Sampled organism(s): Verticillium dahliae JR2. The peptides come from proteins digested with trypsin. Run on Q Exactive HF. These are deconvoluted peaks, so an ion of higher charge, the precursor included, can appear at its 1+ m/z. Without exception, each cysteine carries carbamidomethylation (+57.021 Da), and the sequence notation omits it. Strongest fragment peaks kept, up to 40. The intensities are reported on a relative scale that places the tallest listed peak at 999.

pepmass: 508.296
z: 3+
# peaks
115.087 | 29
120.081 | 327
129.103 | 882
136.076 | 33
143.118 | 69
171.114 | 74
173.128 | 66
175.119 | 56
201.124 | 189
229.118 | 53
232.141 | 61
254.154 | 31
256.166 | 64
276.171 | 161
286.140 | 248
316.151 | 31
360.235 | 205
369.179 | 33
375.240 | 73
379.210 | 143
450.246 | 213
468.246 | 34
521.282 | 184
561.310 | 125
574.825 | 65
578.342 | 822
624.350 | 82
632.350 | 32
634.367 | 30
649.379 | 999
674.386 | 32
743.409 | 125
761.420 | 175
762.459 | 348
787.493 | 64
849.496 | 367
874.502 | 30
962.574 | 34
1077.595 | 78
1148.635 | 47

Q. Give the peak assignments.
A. 360.235 y3 | 254.154 y4^2 | 578.342 y5 | 649.379 y6 | 762.459 y7 | 849.496 y8 | 962.574 y9 | 1077.595 y10 | 1148.635 y11 | 574.825 y11^2 | 624.350 y12^2 | 276.171 b2 | 375.240 b3 | 561.310 b5 | 674.386 b6 | 761.420 b7 | 874.502 b8 | 129.103 y1-H2O | 632.350 y6-NH3 | 743.409 b7-H2O | 143.118 internal VA-CO | 171.114 internal VA | 173.128 internal LS-CO | 201.124 internal LS | 229.118 internal DL | 256.166 internal LAA | 286.140 internal VAD | 316.151 internal DLS | 120.081 F immonium

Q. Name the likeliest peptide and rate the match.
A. FKVADLSLAAFGRK, 99%

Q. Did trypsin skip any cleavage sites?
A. 2; cleavage was missed after K2 and R13.